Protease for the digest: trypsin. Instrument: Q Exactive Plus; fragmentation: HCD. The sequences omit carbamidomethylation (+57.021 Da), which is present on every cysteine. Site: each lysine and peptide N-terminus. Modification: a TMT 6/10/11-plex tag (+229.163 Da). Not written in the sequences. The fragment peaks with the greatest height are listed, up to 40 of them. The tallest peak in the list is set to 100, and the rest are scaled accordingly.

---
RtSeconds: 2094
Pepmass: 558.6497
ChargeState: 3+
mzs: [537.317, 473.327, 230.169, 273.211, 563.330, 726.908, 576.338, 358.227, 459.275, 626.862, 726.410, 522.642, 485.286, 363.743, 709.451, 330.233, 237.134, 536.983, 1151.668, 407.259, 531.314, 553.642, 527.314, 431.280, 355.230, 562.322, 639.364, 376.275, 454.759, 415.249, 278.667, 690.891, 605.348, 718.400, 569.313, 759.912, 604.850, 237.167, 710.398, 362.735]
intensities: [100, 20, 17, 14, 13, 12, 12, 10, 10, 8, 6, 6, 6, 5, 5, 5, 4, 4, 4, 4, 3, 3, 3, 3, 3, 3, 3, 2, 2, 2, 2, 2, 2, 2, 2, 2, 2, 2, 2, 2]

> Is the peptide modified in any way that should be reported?
Yes (oxidation on M4).

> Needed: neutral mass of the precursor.
Evaluating 3 × (m/z − 1.00728) gives 1672.927 Da.

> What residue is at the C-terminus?
Lysine (K).

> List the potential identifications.
QTPM[+15.9949]ASSPRPK
Probability correct: 99%
Alternative assignments: none

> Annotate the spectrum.
p-64(3+) = 537.317, y2 = 473.327, tag ion = 230.169, b1 = 358.227, b2 = 459.275, y4(2+) = 363.743, y4-17 = 709.451, a1 = 330.233, y9-64 = 1151.668, y5(2+) = 407.259, a2 = 431.280, y4-17(2+) = 355.230, b4-64 = 639.364, y1 = 376.275, y2(2+) = 237.167, b5-64 = 710.398

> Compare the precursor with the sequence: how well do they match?
Calculated m/z: 558.6518; error: -3.8 ppm.

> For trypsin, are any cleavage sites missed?
No.